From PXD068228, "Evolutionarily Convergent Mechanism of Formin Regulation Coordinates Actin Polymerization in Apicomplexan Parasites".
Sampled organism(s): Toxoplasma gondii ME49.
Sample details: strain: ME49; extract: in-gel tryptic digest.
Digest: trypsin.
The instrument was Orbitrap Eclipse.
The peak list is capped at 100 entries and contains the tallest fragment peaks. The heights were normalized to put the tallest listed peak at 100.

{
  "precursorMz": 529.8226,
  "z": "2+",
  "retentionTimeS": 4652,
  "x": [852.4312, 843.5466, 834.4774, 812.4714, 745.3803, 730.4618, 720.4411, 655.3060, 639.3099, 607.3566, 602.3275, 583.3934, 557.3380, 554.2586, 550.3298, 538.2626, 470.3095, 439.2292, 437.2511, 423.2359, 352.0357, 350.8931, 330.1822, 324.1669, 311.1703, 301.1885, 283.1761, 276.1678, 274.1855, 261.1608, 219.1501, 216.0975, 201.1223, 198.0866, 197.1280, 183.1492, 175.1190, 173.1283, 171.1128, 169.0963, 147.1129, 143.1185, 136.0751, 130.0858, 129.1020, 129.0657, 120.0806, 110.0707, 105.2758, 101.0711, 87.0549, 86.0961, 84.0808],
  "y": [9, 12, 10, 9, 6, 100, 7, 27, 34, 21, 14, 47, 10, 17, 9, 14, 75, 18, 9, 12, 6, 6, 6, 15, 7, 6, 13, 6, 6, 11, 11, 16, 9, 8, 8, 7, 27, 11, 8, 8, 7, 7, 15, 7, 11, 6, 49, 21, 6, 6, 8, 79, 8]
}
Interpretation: AGSLFLPVVR [99%]
Modifications: none | Elemental formula: C50H83N13O12 | Error: +2.1 ppm | Intensity explained: 54% | Bonds covered: 7 of 9 | Protein's organism: Toxoplasma gondii | Observed mass: 1057.631 Da
Peaks accounted for:
86.0961  L/I immonium
101.0711  a2
120.0806  F immonium
129.0657  b2
173.1283  int. SL-CO
175.1190  y1
197.1280  int. PV
198.0866  b3-H2O
201.1223  int. SL
216.0975  b3
261.1608  int. LF
274.1855  y2
311.1703  b4-H2O
470.3095  y4
583.3934  y5
730.4618  y6
843.5466  y7